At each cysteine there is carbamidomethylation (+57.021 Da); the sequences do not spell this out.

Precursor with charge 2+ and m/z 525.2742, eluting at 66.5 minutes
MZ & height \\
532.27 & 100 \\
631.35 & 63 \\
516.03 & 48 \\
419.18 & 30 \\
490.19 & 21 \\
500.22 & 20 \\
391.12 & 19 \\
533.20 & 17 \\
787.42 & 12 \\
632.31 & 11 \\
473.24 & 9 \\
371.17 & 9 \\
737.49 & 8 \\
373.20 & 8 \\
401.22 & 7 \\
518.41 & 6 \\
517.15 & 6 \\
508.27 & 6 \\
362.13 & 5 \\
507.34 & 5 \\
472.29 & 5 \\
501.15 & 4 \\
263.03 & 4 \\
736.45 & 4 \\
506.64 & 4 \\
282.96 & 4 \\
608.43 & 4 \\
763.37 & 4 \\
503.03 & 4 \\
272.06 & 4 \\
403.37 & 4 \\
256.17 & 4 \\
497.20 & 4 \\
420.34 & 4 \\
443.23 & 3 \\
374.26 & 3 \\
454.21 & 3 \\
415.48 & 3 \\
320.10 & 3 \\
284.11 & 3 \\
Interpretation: FDGVVPPYR
Match confidence: 98%
Mods: none; Theoretical neutral mass: 1048.5342 Da; Mass error: -0.3 ppm; Explained intensity: 74%; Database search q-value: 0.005; Protein match: Methionine--tRNA ligase (metG, A0A7V9Z9S7); Protein positions: 369-377; Species: Thermaerobacillus caldiproteolyticus; Precursor neutral mass: 1048.534 Da; Termini: one end was not made by the enzyme; Order not fixed by the main ion series: F1-D2, P6-R9
Peak labels: y4 at 532.27, y5 at 631.35, precursor-18(2+) at 516.03, b4 at 419.18, a5 at 490.19, b5-18 at 500.22, a4 at 391.12, y4 13C at 533.20, y7 at 787.42, y5 13C at 632.31, b4-18 at 401.22, b5-18 13C at 501.15, b2 at 263.03, b4 13C at 420.34, b3 at 320.10

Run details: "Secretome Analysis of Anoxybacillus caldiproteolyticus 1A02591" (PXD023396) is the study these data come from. Source organism: Thermaerobacillus caldiproteolyticus. The sample: strain: 1A02591; material: culture supernatant (secretome); medium: casein medium (0.3% casein, 0.2% yeast extract, artificial seawater, pH 7.5); time: 12 h growth at 55°C; extract: TCA/acetone precipitated proteins, trypsin digest; genome: JAEILW000000000. Proteins were subjected to digestion with trypsin. Spectra from LTQ Orbitrap Elite, fragmentation method CID. Fragment m/z values are accurate only to about 0.5.